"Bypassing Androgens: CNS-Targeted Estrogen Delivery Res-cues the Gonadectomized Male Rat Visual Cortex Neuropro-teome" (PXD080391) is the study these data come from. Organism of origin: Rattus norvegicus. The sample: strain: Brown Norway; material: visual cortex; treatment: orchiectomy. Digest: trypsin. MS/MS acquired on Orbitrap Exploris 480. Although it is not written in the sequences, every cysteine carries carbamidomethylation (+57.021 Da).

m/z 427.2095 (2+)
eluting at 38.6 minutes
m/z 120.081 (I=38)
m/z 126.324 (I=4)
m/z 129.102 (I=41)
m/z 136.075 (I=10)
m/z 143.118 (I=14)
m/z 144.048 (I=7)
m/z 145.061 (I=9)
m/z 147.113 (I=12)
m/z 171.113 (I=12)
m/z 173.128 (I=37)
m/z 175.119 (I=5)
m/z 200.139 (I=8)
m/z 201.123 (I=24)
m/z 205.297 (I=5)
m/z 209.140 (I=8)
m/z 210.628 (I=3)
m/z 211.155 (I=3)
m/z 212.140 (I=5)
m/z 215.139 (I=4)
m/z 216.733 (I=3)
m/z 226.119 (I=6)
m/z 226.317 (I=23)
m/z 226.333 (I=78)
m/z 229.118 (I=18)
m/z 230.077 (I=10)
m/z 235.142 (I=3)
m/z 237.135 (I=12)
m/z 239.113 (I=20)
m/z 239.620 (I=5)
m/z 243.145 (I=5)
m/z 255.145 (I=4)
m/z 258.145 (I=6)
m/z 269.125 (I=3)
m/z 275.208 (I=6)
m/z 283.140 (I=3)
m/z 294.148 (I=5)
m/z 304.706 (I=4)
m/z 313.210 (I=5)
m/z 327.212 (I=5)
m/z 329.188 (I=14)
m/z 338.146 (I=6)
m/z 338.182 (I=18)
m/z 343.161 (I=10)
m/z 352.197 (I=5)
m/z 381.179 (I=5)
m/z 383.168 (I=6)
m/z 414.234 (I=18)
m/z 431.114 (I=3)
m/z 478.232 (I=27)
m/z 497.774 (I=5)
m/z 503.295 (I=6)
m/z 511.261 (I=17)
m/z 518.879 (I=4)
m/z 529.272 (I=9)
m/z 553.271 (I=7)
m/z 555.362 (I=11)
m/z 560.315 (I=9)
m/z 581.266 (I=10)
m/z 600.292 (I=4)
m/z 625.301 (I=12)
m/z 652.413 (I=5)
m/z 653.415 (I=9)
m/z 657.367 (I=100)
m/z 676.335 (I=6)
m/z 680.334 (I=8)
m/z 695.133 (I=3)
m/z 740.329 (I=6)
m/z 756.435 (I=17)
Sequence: LDFPSM[+15.9949]K - confident, 99%
Molecular formula: C38H60N8O12S | Monoisotopic mass: 852.4051 Da | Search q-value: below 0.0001 | Protein match: Lactoylglutathione lyase (Glo1, Q6P7Q4) | Taxon: Rattus norvegicus | Precursor neutral mass: 852.404 Da | Order not fixed by the main ion series: none
Marked peaks:
F immonium: 120.081
y1-H2O+: 129.102
y1+: 147.113
a2+: 201.123
b2+: 229.118
y4++: 239.620
y2+: 294.148
y3+: 381.179
y4-CH4SO+: 414.234
y4+: 478.232
y5+: 625.301
y6+: 740.329
Another precursor seems to contribute: IGSLDNITHVPGGGNKK/4 at m/z 427.48, with b2+ 171.113, b3+ 258.145, y2+ 275.208, y5+ 503.295, y6+ 560.315, y7+ 657.367, y8+ 756.435